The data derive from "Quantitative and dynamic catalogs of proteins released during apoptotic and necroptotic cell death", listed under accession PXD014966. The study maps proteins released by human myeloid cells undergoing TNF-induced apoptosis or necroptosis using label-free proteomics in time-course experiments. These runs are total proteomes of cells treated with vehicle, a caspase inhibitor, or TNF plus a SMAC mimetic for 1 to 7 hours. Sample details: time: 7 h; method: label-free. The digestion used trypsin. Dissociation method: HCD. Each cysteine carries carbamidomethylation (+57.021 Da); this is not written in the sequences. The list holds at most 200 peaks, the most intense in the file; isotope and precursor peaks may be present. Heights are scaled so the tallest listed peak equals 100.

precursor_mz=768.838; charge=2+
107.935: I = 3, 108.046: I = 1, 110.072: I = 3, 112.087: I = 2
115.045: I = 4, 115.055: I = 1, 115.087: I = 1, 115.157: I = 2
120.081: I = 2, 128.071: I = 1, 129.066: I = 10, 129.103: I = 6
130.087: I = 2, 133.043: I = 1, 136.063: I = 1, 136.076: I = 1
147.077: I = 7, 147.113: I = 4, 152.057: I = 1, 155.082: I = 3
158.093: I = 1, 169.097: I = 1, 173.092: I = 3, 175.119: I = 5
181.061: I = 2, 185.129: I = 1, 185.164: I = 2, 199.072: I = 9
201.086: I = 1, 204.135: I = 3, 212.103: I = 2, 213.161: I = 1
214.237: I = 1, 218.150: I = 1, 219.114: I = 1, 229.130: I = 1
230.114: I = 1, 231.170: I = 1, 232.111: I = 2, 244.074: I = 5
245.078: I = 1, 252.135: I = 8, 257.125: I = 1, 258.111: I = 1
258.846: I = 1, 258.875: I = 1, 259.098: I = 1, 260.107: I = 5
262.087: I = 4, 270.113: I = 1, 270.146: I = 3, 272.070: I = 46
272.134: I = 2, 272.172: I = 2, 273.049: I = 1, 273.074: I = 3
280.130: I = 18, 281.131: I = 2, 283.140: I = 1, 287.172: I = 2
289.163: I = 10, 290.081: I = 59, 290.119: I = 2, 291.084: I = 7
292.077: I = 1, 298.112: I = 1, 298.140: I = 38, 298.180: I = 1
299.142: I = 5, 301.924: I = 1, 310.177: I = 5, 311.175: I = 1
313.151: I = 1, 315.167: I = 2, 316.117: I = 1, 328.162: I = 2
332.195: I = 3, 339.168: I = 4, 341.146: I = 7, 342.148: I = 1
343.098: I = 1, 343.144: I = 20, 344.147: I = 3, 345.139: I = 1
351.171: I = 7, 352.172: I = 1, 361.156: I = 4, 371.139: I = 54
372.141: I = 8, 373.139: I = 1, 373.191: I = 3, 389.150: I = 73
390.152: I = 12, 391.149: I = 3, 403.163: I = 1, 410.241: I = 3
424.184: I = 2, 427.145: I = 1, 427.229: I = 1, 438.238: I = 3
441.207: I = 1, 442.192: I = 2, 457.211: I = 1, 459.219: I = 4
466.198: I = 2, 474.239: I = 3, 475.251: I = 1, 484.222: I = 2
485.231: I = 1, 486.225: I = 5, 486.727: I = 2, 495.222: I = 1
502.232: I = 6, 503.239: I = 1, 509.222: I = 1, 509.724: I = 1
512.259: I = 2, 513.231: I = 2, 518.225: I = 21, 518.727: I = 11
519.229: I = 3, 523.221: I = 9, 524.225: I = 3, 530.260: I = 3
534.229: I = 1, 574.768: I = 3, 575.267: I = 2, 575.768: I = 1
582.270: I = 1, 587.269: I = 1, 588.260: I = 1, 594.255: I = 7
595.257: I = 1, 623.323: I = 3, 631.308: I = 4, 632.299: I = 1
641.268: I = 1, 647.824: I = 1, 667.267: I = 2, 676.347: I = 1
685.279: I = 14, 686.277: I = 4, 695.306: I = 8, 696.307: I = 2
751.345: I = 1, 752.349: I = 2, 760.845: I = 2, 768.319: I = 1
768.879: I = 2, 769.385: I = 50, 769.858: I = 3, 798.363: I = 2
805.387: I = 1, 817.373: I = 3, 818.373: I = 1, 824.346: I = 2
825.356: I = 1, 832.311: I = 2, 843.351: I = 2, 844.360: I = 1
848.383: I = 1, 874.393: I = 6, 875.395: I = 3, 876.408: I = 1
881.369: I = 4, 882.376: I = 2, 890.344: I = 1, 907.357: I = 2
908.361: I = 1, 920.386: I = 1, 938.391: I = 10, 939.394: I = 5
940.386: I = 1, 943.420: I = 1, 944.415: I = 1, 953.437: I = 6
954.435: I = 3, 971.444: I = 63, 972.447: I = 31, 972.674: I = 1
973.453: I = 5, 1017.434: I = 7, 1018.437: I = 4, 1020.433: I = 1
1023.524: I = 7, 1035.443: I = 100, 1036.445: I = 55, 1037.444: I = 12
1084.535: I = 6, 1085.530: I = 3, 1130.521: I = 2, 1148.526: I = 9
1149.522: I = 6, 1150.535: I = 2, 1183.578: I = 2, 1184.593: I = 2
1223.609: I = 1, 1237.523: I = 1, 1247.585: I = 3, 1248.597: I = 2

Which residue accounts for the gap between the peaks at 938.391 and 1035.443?
gap=97.052; residue=proline (P); residue mass=97.053

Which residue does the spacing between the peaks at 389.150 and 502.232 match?
That is a gap of 113.082, so it matches leucine or isoleucine (L/I) (residue mass 113.084).

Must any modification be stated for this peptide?
Yes, record oxidation on M13.

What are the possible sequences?
ECVLPGGETAGDM[+15.9949]GK
ID confidence: 99%

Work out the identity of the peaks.
ion	m/z
internal AG	129.066
y1-18	129.103
y1-17	130.087
imm. C(cam)	133.043
y1	147.113
internal PG	155.082
internal TA	173.092
internal VL-28	185.164
y2	204.135
internal PGG	212.103
internal VL	213.161
internal TAG	230.114
internal CV-28	232.111
internal CV	260.107
a2	262.087
b2-18	272.070
y3-64	287.172
b2	290.081
b2 13C	291.084
internal PGGE	341.146
internal PGGE 13C	342.148
internal GGET	345.139
y3	351.171
y3 13C	352.172
a3	361.156
b3-18	371.139
b3-18 13C	372.141
internal CVL	373.191
b3	389.150
b3 13C	390.152
internal PGGET	442.192
y5-64	459.219
y4	466.198
a4	474.239
b4-18	484.222
y11-64(2+)	486.225
y11-64(2+) 13C	486.727
b4	502.232
b4 13C	503.239
y11-18(2+)	509.222
y11-18(2+) 13C	509.724
internal PGGETA	513.231
y11(2+)	518.225
y11(2+) 13C	518.727
y11(2+) 13C2	519.229
y5	523.221
y5 13C	524.225
y6-64	530.260
y12(2+)	574.768
y12(2+) 13C	575.267
y12(2+) 13C2	575.768
y6	594.255
y6 13C	595.257
y7-64	631.308
y7	695.306
y7 13C	696.307
y9-64	817.373
y9-64 13C	818.373
y8	824.346
y8 13C	825.356
y10-64	874.393
y10-64 13C	875.395
y9	881.369
y9 13C	882.376
y10-18	920.386
y10	938.391
y10 13C	939.394
b9	943.420
y11-64	971.444
y11-64 13C	972.447
y11-64 13C2	973.453
y11-18	1017.434
y11-18 13C	1018.437
y11	1035.443
y11 13C	1036.445
y11 13C2	1037.444
y12-64	1084.535
y12-64 13C	1085.530
y12-18	1130.521
y12	1148.526
y12 13C	1149.522
y12 13C2	1150.535

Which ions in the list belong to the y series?
y1, y2, y3, y4, y5, y6, y7, y8, y9, y10, y11 and y12.